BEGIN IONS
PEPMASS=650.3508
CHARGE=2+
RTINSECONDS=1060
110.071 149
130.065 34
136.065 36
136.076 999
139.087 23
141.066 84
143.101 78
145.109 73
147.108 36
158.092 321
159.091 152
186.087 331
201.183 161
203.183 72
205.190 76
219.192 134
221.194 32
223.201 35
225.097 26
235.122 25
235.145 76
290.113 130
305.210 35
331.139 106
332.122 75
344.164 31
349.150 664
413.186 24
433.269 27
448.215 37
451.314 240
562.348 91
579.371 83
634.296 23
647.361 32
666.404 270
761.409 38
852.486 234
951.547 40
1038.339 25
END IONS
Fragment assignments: 451.31 = y1 +K[iTRAQ8plex]; 579.37 = y2 +Q; 666.40 = y3 +S; 852.49 = y4 +W; 951.55 = y5 +V; 186.09 = b2 +NA; 349.15 = b3 +Y; 448.22 = b4 +V; 634.30 = b5 +W; 562.35 = y2-NH3; 331.14 = b3-H2O; 332.12 = b3-NH3; 158.09 = a2; 136.08 = imm. Y; 159.09 = imm. W; 305.21 = tag ion
Best match: NAYVWSQK[iTRAQ8plex] [confident]
Molecular formula: C53[13C]7H90N15[15N]O16
Calculated mass: 1298.6926 Da
Error: -4.3 ppm
Share of listed intensity explained: 72%
Observed mass: 1298.687 Da

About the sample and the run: The enzyme used for digestion was trypsin. Mass spectrometer used: Q Exactive.